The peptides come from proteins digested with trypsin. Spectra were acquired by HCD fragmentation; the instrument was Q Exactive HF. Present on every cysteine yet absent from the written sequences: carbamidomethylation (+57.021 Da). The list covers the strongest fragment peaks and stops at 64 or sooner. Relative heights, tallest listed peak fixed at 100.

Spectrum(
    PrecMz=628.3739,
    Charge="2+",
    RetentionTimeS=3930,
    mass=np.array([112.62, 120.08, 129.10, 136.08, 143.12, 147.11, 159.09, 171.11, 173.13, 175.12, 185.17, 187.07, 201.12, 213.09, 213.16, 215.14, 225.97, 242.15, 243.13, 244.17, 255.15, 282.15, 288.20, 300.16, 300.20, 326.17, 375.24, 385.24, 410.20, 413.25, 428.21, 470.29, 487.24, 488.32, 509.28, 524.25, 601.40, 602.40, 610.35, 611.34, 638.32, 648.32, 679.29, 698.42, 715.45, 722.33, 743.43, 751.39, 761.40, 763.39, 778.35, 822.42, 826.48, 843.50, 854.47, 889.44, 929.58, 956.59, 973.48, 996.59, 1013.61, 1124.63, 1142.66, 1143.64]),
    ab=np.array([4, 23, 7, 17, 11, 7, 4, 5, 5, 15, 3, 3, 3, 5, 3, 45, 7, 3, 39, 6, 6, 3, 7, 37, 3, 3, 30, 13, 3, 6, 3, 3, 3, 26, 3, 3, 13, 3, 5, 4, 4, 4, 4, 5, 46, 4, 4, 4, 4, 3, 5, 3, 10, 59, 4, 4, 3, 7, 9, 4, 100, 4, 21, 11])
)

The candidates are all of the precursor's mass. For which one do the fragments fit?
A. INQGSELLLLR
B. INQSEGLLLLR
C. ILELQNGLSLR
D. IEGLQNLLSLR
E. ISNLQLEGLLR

Answer: D
The number of matched b and y ions is 3 for A, 3 for B, 5 for C, 12 for D and 4 for E.

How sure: very strong, 99%
Matched peaks:
* 143.12 = int. GL-CO
* 171.11 = int. GL
* 173.13 = int. LS-CO
* 175.12 = y1
* 187.07 = int. EG
* 201.12 = int. LS
* 215.14 = a2
* 242.15 = int. LQ
* 243.13 = b2
* 282.15 = b3-H2O
* 288.20 = y2
* 300.16 = b3
* 375.24 = y3
* 488.32 = y4
* 601.40 = y5
* 698.42 = y6-NH3
* 715.45 = y6
* 826.48 = y7-NH3
* 843.50 = y7
* 956.59 = y8
* 996.59 = y9-NH3
* 1013.61 = y9
* 1142.66 = y10
Likely co-fragmented peptide: EHPWEVMPDLYFYR, 3+, precursor 627.96. Ions: y4 648.32, b5 679.29, y5 761.40, b6 778.35, y7 973.48